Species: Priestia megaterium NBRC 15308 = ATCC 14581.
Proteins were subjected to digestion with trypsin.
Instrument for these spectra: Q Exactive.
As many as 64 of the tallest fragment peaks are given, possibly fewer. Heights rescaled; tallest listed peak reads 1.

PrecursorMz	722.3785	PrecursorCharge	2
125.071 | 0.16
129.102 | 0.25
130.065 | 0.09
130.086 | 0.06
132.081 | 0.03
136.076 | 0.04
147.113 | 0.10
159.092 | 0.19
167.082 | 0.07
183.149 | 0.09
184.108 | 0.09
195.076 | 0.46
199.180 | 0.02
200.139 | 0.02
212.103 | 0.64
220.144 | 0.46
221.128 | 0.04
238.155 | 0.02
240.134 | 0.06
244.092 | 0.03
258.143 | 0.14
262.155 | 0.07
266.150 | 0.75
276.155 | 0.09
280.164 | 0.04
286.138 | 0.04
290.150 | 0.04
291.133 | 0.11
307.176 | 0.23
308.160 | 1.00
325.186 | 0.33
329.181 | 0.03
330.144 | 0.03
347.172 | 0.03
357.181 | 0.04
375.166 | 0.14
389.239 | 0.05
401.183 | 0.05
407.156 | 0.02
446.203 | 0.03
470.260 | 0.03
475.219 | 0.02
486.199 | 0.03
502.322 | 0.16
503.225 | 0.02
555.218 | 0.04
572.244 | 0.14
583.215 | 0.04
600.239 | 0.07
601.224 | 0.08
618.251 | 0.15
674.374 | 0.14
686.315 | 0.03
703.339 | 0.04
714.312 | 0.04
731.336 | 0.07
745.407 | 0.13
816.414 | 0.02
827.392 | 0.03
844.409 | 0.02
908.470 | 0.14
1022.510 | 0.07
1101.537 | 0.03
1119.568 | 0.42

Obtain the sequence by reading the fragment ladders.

For precursor m/z 722.3785 and charge 2+: neutral mass 1442.742 Da.

Series: y; read from: C-terminus; start: water plus a proton (19.018):
y1 147.113: +128.095 = K
y2 276.155: +129.042 = E
y3 389.239: +113.084 = L/I
y4 502.322: +113.083 = L/I
y6 674.374: +172.052 = possibly D + G
y7 745.407: +71.033 = A
y8 908.470: +163.063 = Y
y9 1022.510: +114.040 = N
y10 1119.568: +97.058 = P
Spacing between the final y ion and MH+: 324.18 = a gap that this step does not resolve

b fragments, read from the N-terminus, starting with one proton (1.007):
b2 212.103: +211.096 = possibly N + P
b3 325.186: +113.083 = L/I

That gives [gap 211.096]LPNYA[gap 172.052]LLEK; these steps do not settle the rest. Leu and Ile weigh the same, so both are written L.

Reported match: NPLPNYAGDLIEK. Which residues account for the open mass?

211.096: NP, 211.096 by calculation
172.052: GD, 172.048 by calculation
Whole peptide: calculated 1442.741 Da, measured 1442.742.

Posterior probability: 99%
Matched peaks: [(129.102, "y1-H2O"), (130.086, "y1-NH3"), (136.076, "immonium Y"), (147.113, "y1"), (184.108, "a2"), (195.076, "b2-NH3"), (212.103, "b2"), (244.092, "internal-AGD"), (258.143, "y2-H2O"), (276.155, "y2"), (286.138, "internal-GDL"), (307.176, "b3-H2O"), (308.160, "b3-NH3"), (325.186, "b3"), (375.166, "internal-PNY"), (389.239, "y3"), (407.156, "internal-YAGD"), (446.203, "internal-PNYA"), (502.322, "y4"), (503.225, "internal-PNYAG"), (618.251, "internal-PNYAGD"), (674.374, "y6"), (745.407, "y7"), (908.470, "y8"), (1022.510, "y9"), (1119.568, "y10")]